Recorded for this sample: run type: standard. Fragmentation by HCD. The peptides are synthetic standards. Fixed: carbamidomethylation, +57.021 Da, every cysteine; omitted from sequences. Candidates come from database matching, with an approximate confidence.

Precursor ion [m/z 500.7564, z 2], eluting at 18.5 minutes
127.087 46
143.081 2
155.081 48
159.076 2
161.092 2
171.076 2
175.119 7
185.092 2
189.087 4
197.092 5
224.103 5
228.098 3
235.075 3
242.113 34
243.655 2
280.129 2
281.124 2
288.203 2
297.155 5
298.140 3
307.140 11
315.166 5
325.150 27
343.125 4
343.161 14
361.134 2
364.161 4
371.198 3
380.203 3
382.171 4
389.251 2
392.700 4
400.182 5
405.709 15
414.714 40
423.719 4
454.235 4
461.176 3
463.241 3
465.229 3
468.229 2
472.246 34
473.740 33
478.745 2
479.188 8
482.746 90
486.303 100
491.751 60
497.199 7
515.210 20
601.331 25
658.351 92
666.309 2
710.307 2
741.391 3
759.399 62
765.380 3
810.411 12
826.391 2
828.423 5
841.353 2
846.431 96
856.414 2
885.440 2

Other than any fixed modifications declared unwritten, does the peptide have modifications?
None.

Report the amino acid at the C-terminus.
Arginine (R)

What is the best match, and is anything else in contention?
1. GPSTGDPTLR (prob. 0.99)

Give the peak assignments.
y4 at 486.303, y8 at 846.431, y6 at 658.351, y7 at 759.399, p-H2O++ at 491.751, b2 at 155.081, a2 at 127.087, y8-H2O++ at 414.714, b3 at 242.113, y9++ at 472.246, b4-H2O at 325.150, y5 at 601.331, b6 at 515.210, b4 at 343.161, y1 at 175.119, b6-H2O at 497.199, y8-H2O at 828.423, b3-H2O at 224.103, a4 at 315.166, b5 at 400.182, b5-H2O at 382.171, int(ST) at 189.087, y8++ at 423.719, y7++ at 380.203, y7-H2O at 741.391, y7-H2O++ at 371.198, y9-H2O++ at 463.241, b9 at 826.391, int(ST-CO) at 161.092, y3 at 389.251, int(PS) at 185.092, int(ST-H2O) at 171.076, int(TG) at 159.076, int(STGD) at 361.134, y2 at 288.203

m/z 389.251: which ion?
The peak at m/z 389.251 comes from y3, that is, the last 3 residues (TLR), charge 1+.

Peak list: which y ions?
y1, y2, y3, y4, y5, y6, y7, y8 and y9.

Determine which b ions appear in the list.
b2, b3, b4, b5, b6 and b9.

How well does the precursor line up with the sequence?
-0.3 ppm, based on a calculated m/z of 500.7565.